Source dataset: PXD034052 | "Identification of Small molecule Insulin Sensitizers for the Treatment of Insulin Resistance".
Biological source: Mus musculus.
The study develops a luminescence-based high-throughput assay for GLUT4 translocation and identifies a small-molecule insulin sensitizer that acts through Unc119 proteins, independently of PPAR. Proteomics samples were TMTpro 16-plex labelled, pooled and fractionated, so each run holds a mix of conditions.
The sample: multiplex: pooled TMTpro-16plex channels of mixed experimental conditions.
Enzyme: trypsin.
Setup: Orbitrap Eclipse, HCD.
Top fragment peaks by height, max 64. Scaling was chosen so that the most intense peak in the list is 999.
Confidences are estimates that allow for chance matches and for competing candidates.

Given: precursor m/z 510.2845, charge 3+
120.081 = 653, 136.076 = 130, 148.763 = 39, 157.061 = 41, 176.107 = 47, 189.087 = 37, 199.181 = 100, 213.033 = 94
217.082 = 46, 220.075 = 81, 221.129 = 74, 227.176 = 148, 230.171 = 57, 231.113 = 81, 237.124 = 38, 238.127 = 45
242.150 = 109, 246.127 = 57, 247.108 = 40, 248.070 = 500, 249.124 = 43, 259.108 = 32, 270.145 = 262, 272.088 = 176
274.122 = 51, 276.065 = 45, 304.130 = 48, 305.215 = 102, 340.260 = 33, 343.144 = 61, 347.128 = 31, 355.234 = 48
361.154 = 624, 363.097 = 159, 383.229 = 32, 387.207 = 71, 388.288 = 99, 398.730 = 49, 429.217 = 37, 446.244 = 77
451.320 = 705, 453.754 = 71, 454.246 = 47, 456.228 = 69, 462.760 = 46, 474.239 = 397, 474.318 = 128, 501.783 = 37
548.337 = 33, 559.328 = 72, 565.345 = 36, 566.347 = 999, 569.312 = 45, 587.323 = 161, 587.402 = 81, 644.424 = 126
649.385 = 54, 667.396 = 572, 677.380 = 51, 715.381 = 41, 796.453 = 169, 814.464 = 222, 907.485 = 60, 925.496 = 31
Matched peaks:
451.320,y1+ +K[TMTpro]
566.347,y2+ +D
667.396,y3+ +T
814.464,y4+ +F
248.070,b2+ +SC[Carbamidomethyl]
361.154,b3+ +L
474.239,b4+ +L
587.323,b5+ +L
715.381,b6+ +Q
548.337,y2-H2O+
649.385,y3-H2O+
796.453,y4-H2O+
398.730,y4-H2O++
925.496,y5-NH3+
462.760,y5-H2O++
343.144,b3-H2O+
456.228,b4-H2O+
569.312,b5-H2O+
220.075,a2+
446.244,a4+
559.328,a5+
189.087,internal TD-CO
199.181,internal LL-CO
217.082,internal TD
221.129,internal FT-CO
227.176,internal LL
231.113,internal FT-H2O
242.150,internal LQ
246.127,internal C[Carbamidomethyl]L-CO
249.124,internal FT
274.122,internal C[Carbamidomethyl]L
340.260,internal LLL
355.234,internal LLQ
387.207,internal C[Carbamidomethyl]LL
120.081,imm(F)
305.215,cleaved tag
Proposed sequence: SC[Carbamidomethyl]LLLQFTDK[TMTpro]
Posterior probability: 99%
Mods: carbamidomethylation on C2 and a TMTpro tag on K10
Observed mass: 1527.832 Da